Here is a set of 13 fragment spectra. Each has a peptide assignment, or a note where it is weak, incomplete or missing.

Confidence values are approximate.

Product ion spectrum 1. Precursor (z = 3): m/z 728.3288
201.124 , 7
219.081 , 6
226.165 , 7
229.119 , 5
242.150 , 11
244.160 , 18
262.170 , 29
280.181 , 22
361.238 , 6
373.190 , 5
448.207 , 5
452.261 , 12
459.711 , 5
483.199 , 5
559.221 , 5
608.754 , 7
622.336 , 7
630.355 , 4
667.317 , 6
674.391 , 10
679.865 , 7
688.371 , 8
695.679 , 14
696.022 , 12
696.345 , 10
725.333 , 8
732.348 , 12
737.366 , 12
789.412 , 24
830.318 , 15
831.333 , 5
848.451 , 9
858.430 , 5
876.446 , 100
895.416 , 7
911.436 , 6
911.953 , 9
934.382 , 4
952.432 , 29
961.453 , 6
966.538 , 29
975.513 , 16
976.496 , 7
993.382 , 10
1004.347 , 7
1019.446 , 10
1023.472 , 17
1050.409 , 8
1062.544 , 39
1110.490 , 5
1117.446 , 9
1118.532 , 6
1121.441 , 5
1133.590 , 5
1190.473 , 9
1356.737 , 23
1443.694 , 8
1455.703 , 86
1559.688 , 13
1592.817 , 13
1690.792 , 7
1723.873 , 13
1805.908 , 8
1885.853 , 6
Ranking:
1. SQRYS[+79.9663]GAYGASVSDEELKR, 60%
2. S[+79.9663]QRYSGAYGASVSDEELKR, 30%
Interpreted peaks (top candidate): 674.391 = y5; 789.412 = y6; 876.446 = y7; 975.513 = y8; 1062.544 = y9; 1133.590 = y10; 830.318 = b7; 993.382 = b8; 1050.409 = b9; 1121.441 = b10; 858.430 = y7-18; 732.348 = b7-98; 895.416 = b8-98; 448.207 = b8-98^2; 952.432 = b9-98; 1023.472 = b10-98; 1110.490 = b11-98; 1190.473 = b11-18; 695.679 = parent-98^3

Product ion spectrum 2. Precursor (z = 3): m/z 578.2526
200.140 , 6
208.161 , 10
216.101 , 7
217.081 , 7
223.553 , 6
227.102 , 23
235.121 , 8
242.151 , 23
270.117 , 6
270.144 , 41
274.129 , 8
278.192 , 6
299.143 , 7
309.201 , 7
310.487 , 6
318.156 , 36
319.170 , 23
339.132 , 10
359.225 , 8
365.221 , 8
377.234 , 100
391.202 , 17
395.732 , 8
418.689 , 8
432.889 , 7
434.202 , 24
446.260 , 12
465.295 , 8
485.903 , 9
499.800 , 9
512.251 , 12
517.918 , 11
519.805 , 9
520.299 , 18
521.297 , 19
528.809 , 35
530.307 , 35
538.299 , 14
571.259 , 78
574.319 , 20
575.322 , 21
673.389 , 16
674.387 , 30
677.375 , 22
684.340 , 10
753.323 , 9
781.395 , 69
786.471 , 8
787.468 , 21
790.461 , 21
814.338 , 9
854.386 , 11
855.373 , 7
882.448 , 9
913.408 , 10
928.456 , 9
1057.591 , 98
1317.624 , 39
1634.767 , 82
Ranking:
1. T[+79.9663]PHYGSQTPLHDGSR, 95%
Error: -0.4 ppm
Intensity explained: 28%
Backbone bonds with an ion: 8 of 14
Interpreted peaks: 319.170 = y3; 434.202 = y4; 571.259 = y5; 684.340 = y6; 781.395 = y7; 391.202 = y7^2; 882.448 = y8; 1317.624 = y12; 517.918 = y14^3; 318.156 = b3-98; 753.323 = b7-98; 854.386 = b8-98

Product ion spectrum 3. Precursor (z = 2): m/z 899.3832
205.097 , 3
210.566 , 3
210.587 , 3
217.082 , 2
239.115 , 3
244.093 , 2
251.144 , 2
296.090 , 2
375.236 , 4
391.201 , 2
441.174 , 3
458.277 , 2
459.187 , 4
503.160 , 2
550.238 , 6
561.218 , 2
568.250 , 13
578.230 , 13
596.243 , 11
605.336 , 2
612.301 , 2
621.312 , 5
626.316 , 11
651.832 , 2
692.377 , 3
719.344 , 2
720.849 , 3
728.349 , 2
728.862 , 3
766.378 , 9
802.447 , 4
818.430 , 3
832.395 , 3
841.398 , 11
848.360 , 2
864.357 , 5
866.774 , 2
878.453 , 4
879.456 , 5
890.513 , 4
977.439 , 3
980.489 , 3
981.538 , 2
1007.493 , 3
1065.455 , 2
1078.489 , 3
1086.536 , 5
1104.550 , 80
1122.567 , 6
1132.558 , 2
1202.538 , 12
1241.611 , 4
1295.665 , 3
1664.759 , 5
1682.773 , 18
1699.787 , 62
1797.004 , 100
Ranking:
1. ENNTHPEWSFT[+79.9663]TVR, 80%
2. ENNTHPEWS[+79.9663]FTTVR, 15%
3. ENNTHPEWSFTT[+79.9663]VR, 5%
Interpreted peaks (top candidate): 375.236 = y3; 1202.538 = y9; 244.093 = b2; 459.187 = b4; 596.243 = b5; 458.277 = y4-98; 605.336 = y5-98; 692.377 = y6-98; 878.453 = y7-98; 1007.493 = y8-98; 1104.550 = y9-98; 1241.611 = y10-98; 621.312 = y10-98^2; 728.862 = y12-98^2; 441.174 = b4-18; 578.230 = b5-18; 568.250 = a5; 550.238 = internal HPEW

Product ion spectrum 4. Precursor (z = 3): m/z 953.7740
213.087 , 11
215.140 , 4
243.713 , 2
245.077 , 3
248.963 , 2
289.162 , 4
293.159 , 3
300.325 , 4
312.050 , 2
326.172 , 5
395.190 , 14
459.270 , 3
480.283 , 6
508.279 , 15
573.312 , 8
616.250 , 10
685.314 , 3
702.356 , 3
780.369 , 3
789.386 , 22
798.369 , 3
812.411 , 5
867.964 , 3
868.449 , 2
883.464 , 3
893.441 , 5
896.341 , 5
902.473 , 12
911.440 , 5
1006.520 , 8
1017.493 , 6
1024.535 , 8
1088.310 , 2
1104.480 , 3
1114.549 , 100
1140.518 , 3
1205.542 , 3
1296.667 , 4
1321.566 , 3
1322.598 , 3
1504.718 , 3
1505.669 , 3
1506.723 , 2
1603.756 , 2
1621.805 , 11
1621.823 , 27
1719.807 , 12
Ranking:
1. EIS[+79.9663]STSQTLLPDLS[+79.9663]LPDLSENGLGGR, 30%
2. EISS[+79.9663]TSQTLLPDLS[+79.9663]LPDLSENGLGGR, 25%
3. EISSTS[+79.9663]QTLLPDLS[+79.9663]LPDLSENGLGGR, 20%
4. EISST[+79.9663]SQTLLPDLS[+79.9663]LPDLSENGLGGR, 15%
Interpreted peaks (top candidate): 289.162 = y3; 459.270 = y5; 573.312 = y6; 702.356 = y7; 789.386 = y8; 395.190 = y8^2; 902.473 = y9; 1017.493 = y10; 1114.549 = y11; 1719.807 = y16; 1140.518 = b10; 685.314 = y7-17; 1296.667 = y13-98; 1621.823 = y16-98; 867.964 = y17-98^2; 896.341 = b8-18; 215.140 = a2; 213.087 = internal PD; 326.172 = internal LPD

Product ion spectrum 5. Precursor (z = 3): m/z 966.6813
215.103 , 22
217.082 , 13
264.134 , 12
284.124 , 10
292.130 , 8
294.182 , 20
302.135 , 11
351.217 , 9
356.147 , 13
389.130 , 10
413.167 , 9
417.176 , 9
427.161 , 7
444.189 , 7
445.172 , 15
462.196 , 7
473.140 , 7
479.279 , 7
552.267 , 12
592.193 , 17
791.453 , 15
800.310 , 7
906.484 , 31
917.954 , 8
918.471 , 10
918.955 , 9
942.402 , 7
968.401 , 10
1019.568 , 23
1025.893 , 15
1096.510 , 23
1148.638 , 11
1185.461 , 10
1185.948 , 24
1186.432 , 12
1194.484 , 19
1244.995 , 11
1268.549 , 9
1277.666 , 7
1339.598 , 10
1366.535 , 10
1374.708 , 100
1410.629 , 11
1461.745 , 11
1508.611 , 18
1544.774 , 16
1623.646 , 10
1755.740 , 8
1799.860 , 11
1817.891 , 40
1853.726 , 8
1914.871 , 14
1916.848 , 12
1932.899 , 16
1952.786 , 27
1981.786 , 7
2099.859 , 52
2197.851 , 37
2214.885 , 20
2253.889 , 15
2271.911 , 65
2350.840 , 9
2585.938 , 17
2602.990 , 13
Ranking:
1. VDSEGDFS[+79.9663]ENDDAAGDFRS[+79.9663]GDEEFK, 99%
Error: -0.2 ppm
Intensity explained: 25%
Backbone bonds with an ion: 8 of 24
Interpreted peaks: 294.182 = y2; 552.267 = y4; 1194.484 = y9; 1366.535 = y11; 1508.611 = y13; 1623.646 = y14; 215.103 = b2; 302.135 = b3; 1096.510 = y9-98; 1268.549 = y11-98; 1339.598 = y12-98; 1410.629 = y13-98; 1025.893 = y18-98^2; 2197.851 = y19-98; 284.124 = b3-18; 413.167 = b4-18; 389.130 = internal DSEG

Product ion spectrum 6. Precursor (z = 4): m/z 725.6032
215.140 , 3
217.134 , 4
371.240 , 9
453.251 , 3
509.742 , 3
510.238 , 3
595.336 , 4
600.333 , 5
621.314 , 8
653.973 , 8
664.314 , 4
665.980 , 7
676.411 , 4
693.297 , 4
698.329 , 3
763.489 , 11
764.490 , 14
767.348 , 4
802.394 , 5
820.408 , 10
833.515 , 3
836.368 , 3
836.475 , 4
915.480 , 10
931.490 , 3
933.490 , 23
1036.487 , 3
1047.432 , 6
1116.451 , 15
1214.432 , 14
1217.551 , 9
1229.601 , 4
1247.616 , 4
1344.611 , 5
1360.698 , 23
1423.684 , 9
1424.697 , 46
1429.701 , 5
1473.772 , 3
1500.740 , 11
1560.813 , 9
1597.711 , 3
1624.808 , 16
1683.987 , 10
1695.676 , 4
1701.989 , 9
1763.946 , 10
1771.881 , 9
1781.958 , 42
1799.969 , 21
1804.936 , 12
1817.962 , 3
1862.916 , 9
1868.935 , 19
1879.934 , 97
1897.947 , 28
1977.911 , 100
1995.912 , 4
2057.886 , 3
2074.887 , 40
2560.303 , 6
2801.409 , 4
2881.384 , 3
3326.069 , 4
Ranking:
1. ELTNRHS[+79.9663]LPFSLPSQM[+15.9949]EPRPDVPR, 65%
2. ELT[+79.9663]NRHSLPFSLPSQM[+15.9949]EPRPDVPR, 25%
Interpreted peaks (top candidate): 371.240 = y3; 836.475 = y7; 1424.697 = y12; 1624.808 = y14; 1771.881 = y15; 1868.935 = y16; 1360.698 = y12-64; 1560.813 = y14-64; 1804.936 = y16-64; 820.408 = b7-98; 933.490 = b8-98; 1344.611 = b11-18; 215.140 = a2

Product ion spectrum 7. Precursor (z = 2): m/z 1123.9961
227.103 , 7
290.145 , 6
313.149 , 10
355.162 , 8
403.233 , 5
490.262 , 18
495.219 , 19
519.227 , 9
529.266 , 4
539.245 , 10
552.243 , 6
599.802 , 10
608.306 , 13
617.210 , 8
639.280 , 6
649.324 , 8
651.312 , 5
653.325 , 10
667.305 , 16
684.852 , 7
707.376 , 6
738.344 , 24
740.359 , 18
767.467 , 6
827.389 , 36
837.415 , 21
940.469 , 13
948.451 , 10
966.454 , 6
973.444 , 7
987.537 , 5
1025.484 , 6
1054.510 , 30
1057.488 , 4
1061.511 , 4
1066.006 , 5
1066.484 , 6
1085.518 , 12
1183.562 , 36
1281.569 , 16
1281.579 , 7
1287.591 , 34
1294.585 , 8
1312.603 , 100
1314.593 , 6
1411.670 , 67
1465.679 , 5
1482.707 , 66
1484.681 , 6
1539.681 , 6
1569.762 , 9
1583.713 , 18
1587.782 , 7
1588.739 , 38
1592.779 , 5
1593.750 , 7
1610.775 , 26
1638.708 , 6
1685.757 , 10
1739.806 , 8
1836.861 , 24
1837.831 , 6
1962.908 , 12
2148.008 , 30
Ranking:
1. VSGS[+79.9663]PEQAVEENLSSYSLDR, 95%
2. VS[+79.9663]GSPEQAVEENLSSYSLDR, 5%
Error: +1.6 ppm
Intensity explained: 62%
Backbone bonds with an ion: 15 of 19
Interpreted peaks (top candidate): 290.145 = y2; 403.233 = y3; 490.262 = y4; 653.325 = y5; 740.359 = y6; 827.389 = y7; 940.469 = y8; 1054.510 = y9; 1183.562 = y10; 1312.603 = y11; 1411.670 = y12; 1482.707 = y13; 1610.775 = y14; 1739.806 = y15; 1836.861 = y16; 1294.585 = y11-18; 1465.679 = y13-17; 1593.750 = y14-17; 1962.908 = y18-98; 313.149 = b4-98; 539.245 = b6-98; 667.305 = b7-98; 738.344 = b8-98; 837.415 = b9-98; 966.454 = b10-98; 227.103 = internal PE; 355.162 = internal PEQ

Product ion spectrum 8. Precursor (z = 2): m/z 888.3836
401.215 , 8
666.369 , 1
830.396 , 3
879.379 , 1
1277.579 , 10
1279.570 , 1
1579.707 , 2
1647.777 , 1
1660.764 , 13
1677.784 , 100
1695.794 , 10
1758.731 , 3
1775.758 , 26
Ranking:
1. REESYLSNSQT[+79.9663]PER, 35%
2. REESYLS[+79.9663]NSQTPER, 10%
3. REESYLSNS[+79.9663]QTPER, 10%
4. REES[+79.9663]YLSNSQTPER, 5%
Interpreted peaks (top candidate): 401.215 = y3; 1277.579 = b11-98; 879.379 = parent-18^2; 1775.758 = parent

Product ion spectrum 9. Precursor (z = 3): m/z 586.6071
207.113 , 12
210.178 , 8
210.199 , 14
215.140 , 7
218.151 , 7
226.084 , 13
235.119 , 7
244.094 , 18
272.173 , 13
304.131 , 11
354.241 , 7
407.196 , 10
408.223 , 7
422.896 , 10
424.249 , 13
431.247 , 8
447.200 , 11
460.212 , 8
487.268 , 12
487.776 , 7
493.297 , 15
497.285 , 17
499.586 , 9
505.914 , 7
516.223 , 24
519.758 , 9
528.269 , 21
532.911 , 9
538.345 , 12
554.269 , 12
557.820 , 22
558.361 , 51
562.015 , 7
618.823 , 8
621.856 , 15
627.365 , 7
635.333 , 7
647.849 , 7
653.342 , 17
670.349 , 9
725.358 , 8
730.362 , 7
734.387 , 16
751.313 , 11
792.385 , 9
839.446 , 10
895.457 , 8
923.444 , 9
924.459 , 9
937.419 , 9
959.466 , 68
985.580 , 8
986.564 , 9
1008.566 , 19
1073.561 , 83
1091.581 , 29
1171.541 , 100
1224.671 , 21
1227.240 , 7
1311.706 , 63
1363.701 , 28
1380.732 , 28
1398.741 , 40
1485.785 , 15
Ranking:
1. SSS[+79.9663]SSQESLNRPLSAK, 45%
2. SSSS[+79.9663]SQESLNRPLSAK, 20%
3. SSSSS[+79.9663]QESLNRPLSAK, 15%
4. S[+79.9663]SSSSQESLNRPLSAK, 5%
Interpreted peaks (top candidate): 218.151 = y2; 985.580 = y9; 493.297 = y9^2; 557.820 = y10^2; 621.856 = y11^2; 792.385 = y14^2; 1224.671 = y11-18; 1311.706 = y12-18; 1398.741 = y13-18; 1485.785 = y14-98; 244.094 = b3-98

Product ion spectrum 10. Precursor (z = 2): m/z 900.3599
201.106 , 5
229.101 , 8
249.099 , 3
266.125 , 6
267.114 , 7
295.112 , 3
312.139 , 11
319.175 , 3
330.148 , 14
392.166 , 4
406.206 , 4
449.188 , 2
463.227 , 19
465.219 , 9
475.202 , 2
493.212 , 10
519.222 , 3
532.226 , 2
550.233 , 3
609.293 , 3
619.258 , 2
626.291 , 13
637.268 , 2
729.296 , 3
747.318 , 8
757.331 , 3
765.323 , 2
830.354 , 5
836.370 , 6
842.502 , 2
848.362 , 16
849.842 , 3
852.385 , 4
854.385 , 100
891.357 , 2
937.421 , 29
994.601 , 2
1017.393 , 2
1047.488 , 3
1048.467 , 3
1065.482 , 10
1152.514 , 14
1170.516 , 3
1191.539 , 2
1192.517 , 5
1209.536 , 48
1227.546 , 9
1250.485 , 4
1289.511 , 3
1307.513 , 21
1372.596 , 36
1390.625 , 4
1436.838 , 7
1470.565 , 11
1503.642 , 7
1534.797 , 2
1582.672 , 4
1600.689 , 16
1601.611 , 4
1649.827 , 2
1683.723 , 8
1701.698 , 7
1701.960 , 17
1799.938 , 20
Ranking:
1. TPMYGSQT[+79.9663]PMYGSGSR, 99%
Error: -0.2 ppm
Intensity explained: 78%
Backbone bonds with an ion: 13 of 15
Interpreted peaks: 319.175 = y3; 406.206 = y4; 463.227 = y5; 626.291 = y6; 757.331 = y7; 854.385 = y8; 1250.485 = y11; 1307.513 = y12; 1470.565 = y13; 1601.611 = y14; 849.842 = y15^2; 330.148 = b3; 493.212 = b4; 550.233 = b5; 637.268 = b6; 765.323 = b7; 836.370 = y8-18; 937.421 = y9-98; 1017.393 = y9-18; 1065.482 = y10-98; 1152.514 = y11-98; 1209.536 = y12-98; 1289.511 = y12-18; 1372.596 = y13-98; 1503.642 = y14-98; 1600.689 = y15-98; 312.139 = b3-18; 475.202 = b4-18; 532.226 = b5-18; 619.258 = b6-18; 747.318 = b7-18; 848.362 = b8-98; 465.219 = a4; 891.357 = parent-18^2; 201.106 = internal PM-28; 229.101 = internal PM; 295.112 = internal MY; 392.166 = internal PMY; 449.188 = internal PMYG

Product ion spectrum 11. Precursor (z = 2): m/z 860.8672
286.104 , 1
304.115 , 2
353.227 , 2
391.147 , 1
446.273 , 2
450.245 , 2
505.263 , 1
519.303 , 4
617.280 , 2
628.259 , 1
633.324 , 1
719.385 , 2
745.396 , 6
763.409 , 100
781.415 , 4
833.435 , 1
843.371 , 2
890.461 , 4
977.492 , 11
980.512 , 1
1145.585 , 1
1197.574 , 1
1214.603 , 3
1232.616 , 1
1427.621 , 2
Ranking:
1. STDSSS[+79.9663]VSGSLQQETK, 80%
2. STDSS[+79.9663]SVSGSLQQETK, 15%
Interpreted peaks (top candidate): 505.263 = y4; 633.324 = y5; 833.435 = y7; 890.461 = y8; 977.492 = y9; 304.115 = b3; 391.147 = b4; 1145.585 = y11-98; 1232.616 = y12-98; 286.104 = b3-18

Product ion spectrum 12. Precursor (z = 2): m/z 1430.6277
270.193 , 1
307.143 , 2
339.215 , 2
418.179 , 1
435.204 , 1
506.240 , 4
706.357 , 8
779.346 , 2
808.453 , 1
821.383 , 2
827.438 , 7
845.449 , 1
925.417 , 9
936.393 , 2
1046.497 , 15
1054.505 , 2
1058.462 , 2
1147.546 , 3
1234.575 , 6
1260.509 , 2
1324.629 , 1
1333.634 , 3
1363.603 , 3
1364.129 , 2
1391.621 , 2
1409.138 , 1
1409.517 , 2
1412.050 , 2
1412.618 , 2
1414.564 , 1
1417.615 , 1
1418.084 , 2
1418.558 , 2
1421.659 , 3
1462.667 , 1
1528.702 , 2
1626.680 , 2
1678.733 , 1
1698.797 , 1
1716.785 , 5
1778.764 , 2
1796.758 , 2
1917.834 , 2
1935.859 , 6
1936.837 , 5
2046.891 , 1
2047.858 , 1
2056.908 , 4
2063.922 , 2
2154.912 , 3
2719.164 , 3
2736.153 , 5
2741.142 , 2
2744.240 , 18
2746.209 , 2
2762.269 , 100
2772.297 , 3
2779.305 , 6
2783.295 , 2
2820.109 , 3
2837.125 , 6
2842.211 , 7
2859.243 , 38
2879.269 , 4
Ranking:
1. RIS[+79.9663]SSSVQPC[+57.0215]SEEVSTPQDSLAQC[+57.0215]K, 50%
2. RISSS[+79.9663]SVQPC[+57.0215]SEEVSTPQDSLAQC[+57.0215]K, 20%
3. RISS[+79.9663]SSVQPC[+57.0215]SEEVSTPQDSLAQC[+57.0215]K, 20%
4. RISSSS[+79.9663]VQPC[+57.0215]SEEVSTPQDSLAQC[+57.0215]K, 5%
Interpreted peaks (top candidate): 307.143 = y2; 435.204 = y3; 506.240 = y4; 706.357 = y6; 821.383 = y7; 1046.497 = y9; 1147.546 = y10; 1234.575 = y11; 1333.634 = y12; 1935.859 = y17; 2063.922 = y18; 270.193 = b2; 925.417 = b8; 1626.680 = b14; 2154.912 = b19; 418.179 = y3-17; 1917.834 = y17-18; 2046.891 = y18-17; 339.215 = b3-98; 779.346 = b7-18; 827.438 = b8-98; 1528.702 = b14-98; 1716.785 = b16-98; 1796.758 = b16-18; 2056.908 = b19-98

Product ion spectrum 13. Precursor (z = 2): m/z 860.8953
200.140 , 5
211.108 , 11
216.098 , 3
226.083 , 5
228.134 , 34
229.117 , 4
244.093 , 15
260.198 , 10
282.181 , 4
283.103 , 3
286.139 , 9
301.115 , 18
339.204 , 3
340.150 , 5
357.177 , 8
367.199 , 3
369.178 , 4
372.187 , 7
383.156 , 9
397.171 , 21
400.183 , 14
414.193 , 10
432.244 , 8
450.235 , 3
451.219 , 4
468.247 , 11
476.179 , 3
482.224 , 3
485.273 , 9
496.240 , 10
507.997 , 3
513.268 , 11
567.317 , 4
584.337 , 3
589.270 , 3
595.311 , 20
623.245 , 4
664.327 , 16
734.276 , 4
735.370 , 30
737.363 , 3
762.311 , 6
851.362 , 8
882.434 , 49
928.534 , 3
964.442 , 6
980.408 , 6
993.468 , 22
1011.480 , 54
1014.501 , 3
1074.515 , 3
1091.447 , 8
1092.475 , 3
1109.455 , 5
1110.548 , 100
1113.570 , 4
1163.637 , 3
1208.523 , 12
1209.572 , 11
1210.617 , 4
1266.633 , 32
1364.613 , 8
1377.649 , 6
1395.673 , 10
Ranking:
1. LNEGVVEFAS[+79.9663]YGDLK, 99%
Error: +0.2 ppm
Intensity explained: 79%
Backbone bonds with an ion: 10 of 14
Interpreted peaks: 260.198 = y2; 432.244 = y4; 595.311 = y5; 762.311 = y6; 980.408 = y8; 1109.455 = y9; 1208.523 = y10; 1364.613 = y12; 228.134 = b2; 357.177 = b3; 414.193 = b4; 513.268 = b5; 664.327 = y6-98; 735.370 = y7-98; 882.434 = y8-98; 1011.480 = y9-98; 1091.447 = y9-18; 1110.548 = y10-98; 1266.633 = y12-98; 1395.673 = y13-98; 211.108 = b2-17; 340.150 = b3-17; 397.171 = b4-17; 496.240 = b5-17; 200.140 = a2; 485.273 = a5; 216.098 = internal NE-28; 226.083 = internal NE-18; 229.117 = internal VE; 244.093 = internal NE; 283.103 = internal NEG-18; 286.139 = internal EGV; 301.115 = internal NEG; 400.183 = internal NEGV

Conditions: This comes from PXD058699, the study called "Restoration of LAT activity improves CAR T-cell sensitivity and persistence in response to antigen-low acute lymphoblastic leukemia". Species: Homo sapiens. Protein cleavage by trypsin. Instrument = Q Exactive HF-X. Peaks come from MaxQuant's processed lists, in which most multiply charged fragments are given as 1+.